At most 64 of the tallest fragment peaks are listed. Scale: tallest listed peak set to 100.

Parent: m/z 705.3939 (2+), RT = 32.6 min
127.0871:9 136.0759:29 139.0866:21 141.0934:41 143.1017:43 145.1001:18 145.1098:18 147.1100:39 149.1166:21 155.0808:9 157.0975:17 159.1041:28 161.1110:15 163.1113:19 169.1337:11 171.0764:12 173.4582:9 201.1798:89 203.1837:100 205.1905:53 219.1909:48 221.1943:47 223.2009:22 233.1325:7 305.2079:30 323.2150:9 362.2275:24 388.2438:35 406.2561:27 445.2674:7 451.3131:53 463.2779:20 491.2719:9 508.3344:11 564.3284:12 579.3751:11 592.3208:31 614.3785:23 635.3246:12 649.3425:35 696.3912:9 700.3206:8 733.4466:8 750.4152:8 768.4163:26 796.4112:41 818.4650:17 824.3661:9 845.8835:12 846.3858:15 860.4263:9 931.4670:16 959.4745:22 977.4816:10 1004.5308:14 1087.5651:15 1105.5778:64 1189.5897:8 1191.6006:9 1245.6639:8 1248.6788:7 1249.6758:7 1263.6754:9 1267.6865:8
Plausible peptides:
- (+304.21)-TGEGFYK(+304.21): 0.99
Error: -5.6 ppm; Cleavages seen: 6 of 6; Order taken from the database: none
Explained peaks: 136.0759 (Imm-Y), 406.2561 (b1), 445.2674 (b2-H2O), 451.3131 (y1), 463.2779 (b2), 564.3284 (a3), 592.3208 (b3), 614.3785 (y2), 649.3425 (b4), 696.3912 (prec-H2O 2+), 768.4163 (a5), 796.4112 (b5), 818.4650 (y4), 959.4745 (b6), 1004.5308 (y6)

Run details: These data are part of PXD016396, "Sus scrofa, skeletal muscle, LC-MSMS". Sample origin: Sus scrofa domesticus. Muscle lysed in SDS/urea buffer with PMSF, reduced with TCEP, alkylated with iodoacetamide, trypsin digested, iTRAQ 8-plex labelled, pooled and fractionated; nano-LC-MS/MS on an Orbitrap instrument. Experimental condition: run type: fraction series; strain: Duroc x Landrace x Large White crossbred; material: longissimus dorsi skeletal muscle; multiplexed diets: control (1.31% lysine), lysine deficiency (0.83% lysine), lysine rescue, pooled reference; fraction: 10. Protease: trypsin. Setup: Orbitrap Fusion, HCD.